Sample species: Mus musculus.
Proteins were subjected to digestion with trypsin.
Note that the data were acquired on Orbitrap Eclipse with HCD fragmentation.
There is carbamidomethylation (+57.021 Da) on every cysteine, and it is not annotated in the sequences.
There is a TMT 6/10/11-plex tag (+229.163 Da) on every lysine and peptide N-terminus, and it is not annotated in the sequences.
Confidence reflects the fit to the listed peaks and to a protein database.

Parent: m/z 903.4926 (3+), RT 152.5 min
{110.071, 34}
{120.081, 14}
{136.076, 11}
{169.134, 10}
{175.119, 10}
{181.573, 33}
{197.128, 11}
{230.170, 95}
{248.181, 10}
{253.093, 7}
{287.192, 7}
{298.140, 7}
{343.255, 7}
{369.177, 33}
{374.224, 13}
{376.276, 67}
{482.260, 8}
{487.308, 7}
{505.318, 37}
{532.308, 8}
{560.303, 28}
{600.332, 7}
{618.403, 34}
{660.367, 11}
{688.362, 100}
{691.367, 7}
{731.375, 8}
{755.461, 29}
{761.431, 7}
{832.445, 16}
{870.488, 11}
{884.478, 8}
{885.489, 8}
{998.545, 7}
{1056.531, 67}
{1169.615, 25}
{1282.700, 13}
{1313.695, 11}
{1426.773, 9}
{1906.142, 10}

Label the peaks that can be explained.
376.276 is y1 +K; 505.318 is y2 +E; 618.403 is y3 +L; 755.461 is y4 +H; 870.488 is y5 +D; 998.545 is y6 +Q; 1313.695 is y9 +DSL; 1426.773 is y10 +I; 287.192 is b1 +G; 374.224 is b2 +S; 560.303 is b3 +W; 688.362 is b4 +Q; 884.478 is b6 +PV; 1056.531 is b8 +GD; 1169.615 is b9 +L; 1282.700 is b10 +L; 487.308 is y2-18; 761.431 is y11-18(2+); 532.308 is a3; 660.367 is a4; 169.134 is internal-PV-28; 197.128 is internal-PV; 253.093 is internal-DH; 369.177 is internal-PVGD; 482.260 is internal-PVGDL; 110.071 is imm(H); 230.170 is cleaved tag; 885.489 is b6 iso1

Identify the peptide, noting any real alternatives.
GSWQPVGDLLIDSLQDHLEK [confident]